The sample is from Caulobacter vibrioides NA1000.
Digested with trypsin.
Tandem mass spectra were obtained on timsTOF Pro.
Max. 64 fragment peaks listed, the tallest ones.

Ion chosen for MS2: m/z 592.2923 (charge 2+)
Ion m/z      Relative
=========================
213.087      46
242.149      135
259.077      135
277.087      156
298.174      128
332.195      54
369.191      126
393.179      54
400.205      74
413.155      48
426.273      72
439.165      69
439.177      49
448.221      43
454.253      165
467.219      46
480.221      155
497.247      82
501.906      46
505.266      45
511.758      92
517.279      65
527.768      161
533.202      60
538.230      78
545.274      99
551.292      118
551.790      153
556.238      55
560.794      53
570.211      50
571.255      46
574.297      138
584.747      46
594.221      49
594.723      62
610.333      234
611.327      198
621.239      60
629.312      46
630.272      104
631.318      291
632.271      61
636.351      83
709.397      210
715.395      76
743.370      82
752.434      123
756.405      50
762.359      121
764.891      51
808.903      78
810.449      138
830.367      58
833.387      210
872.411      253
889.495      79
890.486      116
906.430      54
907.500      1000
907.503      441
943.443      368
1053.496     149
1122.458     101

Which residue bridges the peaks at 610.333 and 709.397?
Gap of 99.064 observed, consistent with residue mass 99.068 for valine (V).

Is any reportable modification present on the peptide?
Yes. Reportable: oxidation on M2.

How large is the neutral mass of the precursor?
Taking the proton mass 1.00728 off the m/z and then multiplying by 2 gives 1182.570 Da.

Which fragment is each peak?
b2-CH4SO at 213.087 | b2-H2O at 259.077 | b2 at 277.087 | PTV internal at 298.174 | y4 at 369.191 | y9 2+ at 454.253 | y5-NH3 at 480.221 | y5 at 497.247 | y10 2+ at 527.768 | b5-H2O at 556.238 | y6 at 610.333 | y7 at 709.397 | y8 at 810.449 | b8 at 872.411 | y9-H2O at 889.495 | y9-NH3 at 890.486 | y9 at 907.500

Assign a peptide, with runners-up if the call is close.
  EM[Oxidation]PTVIQGGVH, probability 99%

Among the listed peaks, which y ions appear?
y4, y5, y6, y7, y8, y9 and y10.

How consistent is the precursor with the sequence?
With a calculated m/z of 592.2924, the error comes to -0.2 ppm.

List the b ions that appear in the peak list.
b2 and b8.

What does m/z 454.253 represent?
m/z 454.253 is assigned as y9 2+, that is, the last 9 residues (PTVIQGGVH), charge 2+.